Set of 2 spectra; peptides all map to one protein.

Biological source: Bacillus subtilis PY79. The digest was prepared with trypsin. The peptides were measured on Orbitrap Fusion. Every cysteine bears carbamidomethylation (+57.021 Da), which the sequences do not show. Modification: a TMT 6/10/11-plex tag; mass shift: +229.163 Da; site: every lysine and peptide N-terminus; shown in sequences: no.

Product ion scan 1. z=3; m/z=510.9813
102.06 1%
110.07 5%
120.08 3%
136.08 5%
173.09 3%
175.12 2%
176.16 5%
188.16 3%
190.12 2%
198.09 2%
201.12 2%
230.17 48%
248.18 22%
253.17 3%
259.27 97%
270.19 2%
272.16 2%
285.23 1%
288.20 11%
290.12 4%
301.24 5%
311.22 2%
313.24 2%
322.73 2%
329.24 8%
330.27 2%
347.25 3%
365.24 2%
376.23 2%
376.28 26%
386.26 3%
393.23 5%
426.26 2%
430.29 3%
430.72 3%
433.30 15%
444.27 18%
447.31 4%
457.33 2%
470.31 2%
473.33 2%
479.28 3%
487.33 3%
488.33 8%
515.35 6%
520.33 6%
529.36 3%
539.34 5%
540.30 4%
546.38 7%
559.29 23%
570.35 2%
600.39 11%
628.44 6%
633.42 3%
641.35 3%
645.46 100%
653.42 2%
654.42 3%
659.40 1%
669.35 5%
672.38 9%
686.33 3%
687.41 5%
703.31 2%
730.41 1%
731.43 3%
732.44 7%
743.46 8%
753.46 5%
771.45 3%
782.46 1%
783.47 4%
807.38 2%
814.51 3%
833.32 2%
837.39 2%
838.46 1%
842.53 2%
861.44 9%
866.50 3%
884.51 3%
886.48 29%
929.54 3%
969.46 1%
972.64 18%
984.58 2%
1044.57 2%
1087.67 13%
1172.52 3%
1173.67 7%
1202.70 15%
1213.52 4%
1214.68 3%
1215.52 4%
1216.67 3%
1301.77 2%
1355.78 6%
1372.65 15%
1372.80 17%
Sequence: VN(deam)DIVDLRK
Posterior probability: 99%
Peak identities: 376.28 y1; 645.46 y3; 430.29 y5++; 972.64 y6; 1087.67 y7; 1202.70 y8; 329.24 b1; 444.27 b2; 559.29 b3; 672.38 b4; 771.45 b5; 886.48 b6; 515.35 y2-NH3; 628.44 y3-NH3; 743.46 y4-NH3; 842.53 y5-NH3; 426.26 b2-H2O; 301.24 a1; 230.17 intact tag

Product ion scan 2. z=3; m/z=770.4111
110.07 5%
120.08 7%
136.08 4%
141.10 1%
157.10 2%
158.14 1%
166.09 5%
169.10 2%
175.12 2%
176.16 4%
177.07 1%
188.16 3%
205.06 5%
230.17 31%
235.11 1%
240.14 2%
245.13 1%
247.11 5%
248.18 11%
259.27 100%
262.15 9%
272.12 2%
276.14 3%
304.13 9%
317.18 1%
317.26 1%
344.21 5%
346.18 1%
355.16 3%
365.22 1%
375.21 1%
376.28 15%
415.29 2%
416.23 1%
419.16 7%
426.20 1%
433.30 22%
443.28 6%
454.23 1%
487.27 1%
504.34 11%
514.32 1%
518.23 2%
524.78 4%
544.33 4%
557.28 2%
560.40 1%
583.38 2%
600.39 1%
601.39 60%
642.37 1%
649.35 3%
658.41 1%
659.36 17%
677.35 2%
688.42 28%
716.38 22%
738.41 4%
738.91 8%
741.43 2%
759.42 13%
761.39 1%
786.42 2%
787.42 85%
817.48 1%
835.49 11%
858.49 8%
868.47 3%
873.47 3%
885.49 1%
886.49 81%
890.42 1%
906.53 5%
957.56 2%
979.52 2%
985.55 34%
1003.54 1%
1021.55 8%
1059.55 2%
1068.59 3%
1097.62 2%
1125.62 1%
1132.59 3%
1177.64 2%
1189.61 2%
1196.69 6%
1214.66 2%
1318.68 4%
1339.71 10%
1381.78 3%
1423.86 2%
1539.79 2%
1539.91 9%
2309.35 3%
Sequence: NVTN(deam)GAVVM(ox)GVDAFSPAGK
Posterior probability: 99%
Peak identities: 376.28 y1; 433.30 y2; 504.34 y3; 601.39 y4; 688.42 y5; 835.49 y6; 906.53 y7; 1021.55 y8; 1177.64 y10; 344.21 b1; 443.28 b2; 544.33 b3; 659.36 b4; 716.38 b5; 787.42 b6; 886.49 b7; 985.55 b8; 1132.59 b9; 1189.61 b10; 583.38 y4-H2O; 817.48 y6-H2O; 1003.54 y8-H2O; 868.47 b7-H2O; 1068.59 b9-CH4SO; 1125.62 b10-CH4SO; 1339.71 b12-CH4SO; 415.29 a2; 759.42 a6; 858.49 a7; 957.56 a8; 141.10 internal-PA-CO; 157.10 internal-GV; 169.10 internal-PA; 177.07 internal-M(ox)G-CO; 205.06 internal-M(ox)G; 235.11 internal-FS; 247.11 internal-VM(ox); 272.12 internal-GVD; 304.13 internal-VM(ox)G; 346.18 internal-VVM(ox); 419.16 internal-M(ox)GVD; 120.08 F immonium; 230.17 intact tag

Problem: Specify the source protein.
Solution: Uncharacterized serine protease YyxA (yyxA, P39668).

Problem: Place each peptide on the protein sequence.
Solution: NVTNGAVVMGVDAFSPAGK (321-339), VNDIVDLRK (356-364).

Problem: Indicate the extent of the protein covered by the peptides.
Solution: Of the 400 residues in the protein, the peptides cover 28, or 7%.